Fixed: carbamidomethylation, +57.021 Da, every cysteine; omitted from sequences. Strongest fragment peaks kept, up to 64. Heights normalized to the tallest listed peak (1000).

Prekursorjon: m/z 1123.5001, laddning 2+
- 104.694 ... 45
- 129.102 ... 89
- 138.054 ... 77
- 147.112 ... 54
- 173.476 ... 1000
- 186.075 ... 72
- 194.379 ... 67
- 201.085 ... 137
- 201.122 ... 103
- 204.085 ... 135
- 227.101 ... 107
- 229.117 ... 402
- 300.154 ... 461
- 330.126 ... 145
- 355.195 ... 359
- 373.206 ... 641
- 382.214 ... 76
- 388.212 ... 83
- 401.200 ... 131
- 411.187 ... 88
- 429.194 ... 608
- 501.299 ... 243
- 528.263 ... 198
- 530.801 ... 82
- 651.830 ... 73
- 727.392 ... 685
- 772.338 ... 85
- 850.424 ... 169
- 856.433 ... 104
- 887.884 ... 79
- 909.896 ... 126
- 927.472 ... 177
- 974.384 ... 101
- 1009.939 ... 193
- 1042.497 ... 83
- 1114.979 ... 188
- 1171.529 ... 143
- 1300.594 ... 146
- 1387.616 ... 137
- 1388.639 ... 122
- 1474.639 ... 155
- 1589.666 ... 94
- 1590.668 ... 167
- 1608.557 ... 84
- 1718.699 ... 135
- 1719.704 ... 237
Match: VEAEVEDSSEEDAEPEKPEK 99%
Molecular formula: C92H144N22O43
Calculated mass: 2244.9758 Da
Error: +4.4 ppm
Bonds covered: 16 of 19
Organism: Labeo rohita
Order taken from the database: V1-E2, P15-E16, P18-E19
Fragment matches:
* 129.102 = y1-H2O
* 147.112 = y1
* 201.085 = internal EA
* 201.122 = a2
* 227.101 = internal EP
* 229.117 = b2
* 300.154 = b3
* 330.126 = internal EAE
* 355.195 = y3-H2O
* 373.206 = y3
* 401.200 = a4
* 411.187 = b4-H2O
* 429.194 = b4
* 501.299 = y4
* 528.263 = b5
* 727.392 = y6
* 772.338 = b7
* 856.433 = y7
* 927.472 = y8
* 1042.497 = y9
* 1114.979 = precursor-NH3^2+
* 1171.529 = y10
* 1300.594 = y11
* 1387.616 = y12
* 1474.639 = y13
* 1589.666 = y14
* 1590.668 = y14 iso1
* 1718.699 = y15
* 1719.704 = y15 iso1

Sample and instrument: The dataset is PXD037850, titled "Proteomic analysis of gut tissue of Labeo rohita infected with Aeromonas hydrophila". Sample species: Labeo rohita. Experimental condition: material: intestine tissue; treatment: vehicle (PBS injection); time: 48 hours post infection. Proteins were subjected to digestion with trypsin. The mass spectrometer used was Orbitrap Fusion, with HCD as the fragmentation method.